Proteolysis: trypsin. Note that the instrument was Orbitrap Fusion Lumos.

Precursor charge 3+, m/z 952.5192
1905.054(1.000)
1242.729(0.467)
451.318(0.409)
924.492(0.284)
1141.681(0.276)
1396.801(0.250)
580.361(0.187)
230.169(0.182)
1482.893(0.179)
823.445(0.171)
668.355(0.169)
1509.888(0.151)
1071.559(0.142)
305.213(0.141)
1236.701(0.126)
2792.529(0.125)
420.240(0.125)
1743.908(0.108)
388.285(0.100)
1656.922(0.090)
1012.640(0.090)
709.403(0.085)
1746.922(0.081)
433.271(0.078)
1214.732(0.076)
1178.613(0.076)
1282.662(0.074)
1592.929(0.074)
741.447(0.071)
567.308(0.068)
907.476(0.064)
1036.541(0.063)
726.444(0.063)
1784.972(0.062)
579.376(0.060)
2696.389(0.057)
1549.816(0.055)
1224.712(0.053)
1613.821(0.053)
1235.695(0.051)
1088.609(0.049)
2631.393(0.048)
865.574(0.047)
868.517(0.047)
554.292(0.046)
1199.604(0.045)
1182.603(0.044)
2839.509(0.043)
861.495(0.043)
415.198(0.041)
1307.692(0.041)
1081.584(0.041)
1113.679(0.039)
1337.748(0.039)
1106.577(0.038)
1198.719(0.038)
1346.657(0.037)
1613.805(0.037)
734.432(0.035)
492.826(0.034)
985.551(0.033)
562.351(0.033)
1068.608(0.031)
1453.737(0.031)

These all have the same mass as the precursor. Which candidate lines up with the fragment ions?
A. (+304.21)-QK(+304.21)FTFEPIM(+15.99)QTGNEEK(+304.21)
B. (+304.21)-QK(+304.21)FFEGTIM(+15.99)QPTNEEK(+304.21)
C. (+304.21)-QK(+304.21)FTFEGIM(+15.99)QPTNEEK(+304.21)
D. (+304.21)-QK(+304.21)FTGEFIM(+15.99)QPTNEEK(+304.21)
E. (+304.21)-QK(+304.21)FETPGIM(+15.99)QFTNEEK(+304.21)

(+304.21)-QK(+304.21)FETPGIM(+15.99)QFTNEEK(+304.21), listed as E. Ion matches (b and y): 8 for A, 8 for B, 9 for C, 9 for D and 17 for E.

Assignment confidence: confident
Matched peaks:
- y1+, 451.318
- y2+, 580.361
- y3+, 709.403
- y4+, 823.445
- y5+, 924.492
- y6+, 1071.559
- y8+, 1346.657
- y11+, 1613.821
- b1+, 433.271
- b2+, 865.574
- b3+, 1012.640
- b4+, 1141.681
- b5+, 1242.729
- b7+, 1396.801
- b8+, 1509.888
- b9+, 1656.922
- b10+, 1784.972
- y2-H2O+, 562.351
- y7-NH3+, 1182.603
- y8-CH4SO+, 1282.662
- y11-CH4SO+, 1549.816
- b5-H2O+, 1224.712
- b9-CH4SO+, 1592.929
- a5+, 1214.732
- int. PGIM(+15.99), 415.198
- intact tag, 305.213